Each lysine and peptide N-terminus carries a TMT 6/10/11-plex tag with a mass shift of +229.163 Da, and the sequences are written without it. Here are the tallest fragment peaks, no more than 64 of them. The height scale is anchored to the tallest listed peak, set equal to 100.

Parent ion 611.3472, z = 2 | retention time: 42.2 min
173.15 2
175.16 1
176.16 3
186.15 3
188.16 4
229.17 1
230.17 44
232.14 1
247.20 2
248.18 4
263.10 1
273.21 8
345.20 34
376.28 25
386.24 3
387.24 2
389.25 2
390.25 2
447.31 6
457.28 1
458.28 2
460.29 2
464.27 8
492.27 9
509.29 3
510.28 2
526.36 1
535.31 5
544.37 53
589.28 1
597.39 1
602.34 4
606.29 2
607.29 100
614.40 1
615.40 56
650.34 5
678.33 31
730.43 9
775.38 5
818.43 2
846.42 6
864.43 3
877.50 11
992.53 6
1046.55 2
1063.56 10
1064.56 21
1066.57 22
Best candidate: DFDAPAK (prob. 0.99)
Mods: only the fixed ones
Molecular formula: C50[13C]8H90N10[15N]2O16
Precursor mass error: -0.7 ppm
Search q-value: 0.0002
Protein: Angiotensin-converting enzyme (Ance, Q10714)
Measured neutral mass: 1220.680 Da
Order not shown by the fragments: none
Ion assignments: 230.17 = whole tag | 263.10 = int FD | 345.20 = b1 | 376.28 = y1 | 447.31 = y2 | 464.27 = a2 | 492.27 = b2 | 526.36 = y3-H2O | 544.37 = y3 | 589.28 = b3-H2O | 597.39 = y4-H2O | 602.34 = precursor-H2O++ | 607.29 = b3 | 615.40 = y4 | 650.34 = a4 | 678.33 = b4 | 730.43 = y5 | 775.38 = b5 | 818.43 = a6 | 846.42 = b6 | 877.50 = y6

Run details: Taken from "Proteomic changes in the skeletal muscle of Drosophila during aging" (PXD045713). Sample species: Drosophila melanogaster. The sample: run type: fraction series; strain: w1118; material: thorax (skeletal muscle), male; mixed conditions: age 1 week and 8 weeks; fraction: 9. Cleaved with trypsin. Fragmentation was carried out by HCD, with Orbitrap Fusion as the instrument.